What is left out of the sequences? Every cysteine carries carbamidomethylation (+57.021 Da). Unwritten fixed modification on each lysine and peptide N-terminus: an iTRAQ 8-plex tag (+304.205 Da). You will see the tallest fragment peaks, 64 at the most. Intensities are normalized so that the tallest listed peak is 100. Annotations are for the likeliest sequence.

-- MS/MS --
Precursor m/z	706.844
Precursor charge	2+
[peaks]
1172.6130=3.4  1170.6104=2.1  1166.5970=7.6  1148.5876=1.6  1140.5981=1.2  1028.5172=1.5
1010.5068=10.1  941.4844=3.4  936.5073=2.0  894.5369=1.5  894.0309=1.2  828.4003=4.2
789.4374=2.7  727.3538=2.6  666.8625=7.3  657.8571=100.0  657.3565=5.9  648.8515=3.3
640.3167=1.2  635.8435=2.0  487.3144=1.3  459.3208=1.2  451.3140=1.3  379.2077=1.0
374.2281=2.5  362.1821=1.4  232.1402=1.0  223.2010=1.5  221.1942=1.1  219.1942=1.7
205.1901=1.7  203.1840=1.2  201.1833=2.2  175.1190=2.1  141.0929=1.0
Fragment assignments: 175.12 y1 | 232.14 y2 | 362.18 y3-NH3 | 379.21 y3 | 487.31 b2-H3PO4 | 640.32 y5 | 657.86 precursor-H3PO4(2+) | 727.35 y6 | 789.44 b5-H3PO4 | 828.40 y7 | 936.51 b6-H3PO4 | 941.48 y8 | 1140.60 b8-H3PO4
ID: S[Phospho]LTSNFFGR
Match probability: 0.99
Modifications: phosphorylation on S1; Theoretical neutral mass: 1411.6804 Da; Share of listed intensity explained: 66%; Cleavages seen: 7 of 8; Stretches of unproven order: N5-F6

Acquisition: The origin of the sample is Phaeodactylum tricornutum. Sample conditions: material: cells; fraction: fraction 1. The instrument used was LTQ Orbitrap Velos.